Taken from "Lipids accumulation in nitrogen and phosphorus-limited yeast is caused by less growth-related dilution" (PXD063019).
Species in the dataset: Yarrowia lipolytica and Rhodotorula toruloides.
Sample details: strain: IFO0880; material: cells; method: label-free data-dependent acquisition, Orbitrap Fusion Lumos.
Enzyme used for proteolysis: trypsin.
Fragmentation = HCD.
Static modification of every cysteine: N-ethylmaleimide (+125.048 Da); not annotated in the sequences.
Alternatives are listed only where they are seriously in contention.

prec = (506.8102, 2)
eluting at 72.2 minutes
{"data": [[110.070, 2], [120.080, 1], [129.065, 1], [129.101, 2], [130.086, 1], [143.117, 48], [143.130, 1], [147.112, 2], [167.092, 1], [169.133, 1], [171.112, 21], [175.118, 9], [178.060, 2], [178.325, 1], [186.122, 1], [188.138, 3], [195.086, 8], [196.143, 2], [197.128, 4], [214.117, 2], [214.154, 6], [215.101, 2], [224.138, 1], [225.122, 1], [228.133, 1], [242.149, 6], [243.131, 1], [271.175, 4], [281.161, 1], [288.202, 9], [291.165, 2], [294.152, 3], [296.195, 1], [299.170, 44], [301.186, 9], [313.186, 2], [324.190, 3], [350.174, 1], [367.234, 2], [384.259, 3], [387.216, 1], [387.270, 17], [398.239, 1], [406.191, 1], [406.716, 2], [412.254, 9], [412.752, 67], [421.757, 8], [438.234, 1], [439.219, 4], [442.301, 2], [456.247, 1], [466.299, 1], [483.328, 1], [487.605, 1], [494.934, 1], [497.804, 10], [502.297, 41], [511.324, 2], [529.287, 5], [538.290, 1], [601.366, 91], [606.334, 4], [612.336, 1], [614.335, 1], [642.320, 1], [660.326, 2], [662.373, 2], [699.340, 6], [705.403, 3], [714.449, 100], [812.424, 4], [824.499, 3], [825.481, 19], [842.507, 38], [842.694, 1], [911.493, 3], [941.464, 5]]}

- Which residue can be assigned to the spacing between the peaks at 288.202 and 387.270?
  The two peaks differ by 99.068; this matches valine (V), residue mass 99.068.

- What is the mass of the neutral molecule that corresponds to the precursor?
  A neutral mass of 1011.606 Da follows from (m/z − 1.00728) × 2.

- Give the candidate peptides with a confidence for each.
  GLQIVDVLR (prob. 99%)

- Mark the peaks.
  a2 at 143.12; b2 at 171.11; y1 at 175.12; int LQ-CO at 214.15; int VD at 215.10; int LQ at 242.15; a3 at 271.18; b3-H2O at 281.16; y2 at 288.20; b3 at 299.17; y5++ at 301.19; a4 at 384.26; y3 at 387.27; b4 at 412.25; y7-H2O++ at 412.75; y7++ at 421.76; int QIVD at 456.25; a5 at 483.33; prec-H2O++ at 497.80; y4 at 502.30; b5 at 511.32; y5 at 601.37; y6 at 714.45; y7-H2O at 824.50; y7-NH3 at 825.48; y7 at 842.51

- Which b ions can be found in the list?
  b2, b3, b4 and b5.

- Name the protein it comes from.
  Sec7 domain-containing protein (AAT19DRAFT_13738, A0A2T0ACF8, Rhodotorula toruloides), residues 1309 to 1317; the same sequence is also encoded elsewhere (other genes: 3).

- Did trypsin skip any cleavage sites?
  None were missed.